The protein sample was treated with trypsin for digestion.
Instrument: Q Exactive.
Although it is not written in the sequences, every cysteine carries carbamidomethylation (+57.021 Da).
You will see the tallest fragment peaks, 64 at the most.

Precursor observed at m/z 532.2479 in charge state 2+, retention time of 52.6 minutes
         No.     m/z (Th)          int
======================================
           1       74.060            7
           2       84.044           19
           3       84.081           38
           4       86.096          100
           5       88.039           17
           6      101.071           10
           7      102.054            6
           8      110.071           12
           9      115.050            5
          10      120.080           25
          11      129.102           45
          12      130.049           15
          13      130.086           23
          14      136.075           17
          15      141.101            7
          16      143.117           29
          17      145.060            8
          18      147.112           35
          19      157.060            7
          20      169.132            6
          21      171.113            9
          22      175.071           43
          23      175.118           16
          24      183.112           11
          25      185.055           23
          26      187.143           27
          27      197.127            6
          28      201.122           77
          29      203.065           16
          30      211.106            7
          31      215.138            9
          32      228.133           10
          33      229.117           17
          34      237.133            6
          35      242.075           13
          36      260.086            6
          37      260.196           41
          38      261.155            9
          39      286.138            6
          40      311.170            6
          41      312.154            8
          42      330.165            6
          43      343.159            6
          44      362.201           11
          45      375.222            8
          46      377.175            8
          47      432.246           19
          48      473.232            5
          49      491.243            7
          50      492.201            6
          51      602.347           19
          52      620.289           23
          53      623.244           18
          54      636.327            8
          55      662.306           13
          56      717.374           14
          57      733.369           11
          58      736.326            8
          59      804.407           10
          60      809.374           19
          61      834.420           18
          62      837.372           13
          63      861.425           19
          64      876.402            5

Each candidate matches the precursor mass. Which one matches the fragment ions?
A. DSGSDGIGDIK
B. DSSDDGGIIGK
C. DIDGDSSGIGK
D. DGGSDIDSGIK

A
Count the b and y ions that match: 10 for A, 3 for B, 2 for C and 3 for D.

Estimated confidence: confident, 99%
Ions assigned:
imm. K-NH3: 84.081
imm. L/I: 86.096
a1: 88.039
y1-H2O: 129.102
y1-NH3: 130.086
y1: 147.112
a2: 175.071
b2-H2O: 185.055
b2: 203.065
int GIG: 228.133
b3-H2O: 242.075
b3: 260.086
y2: 260.196
int DGI: 286.138
int DGIG: 343.159
y3: 375.222
y4: 432.246
y6: 602.347
y7: 717.374
y8: 804.407
y9: 861.425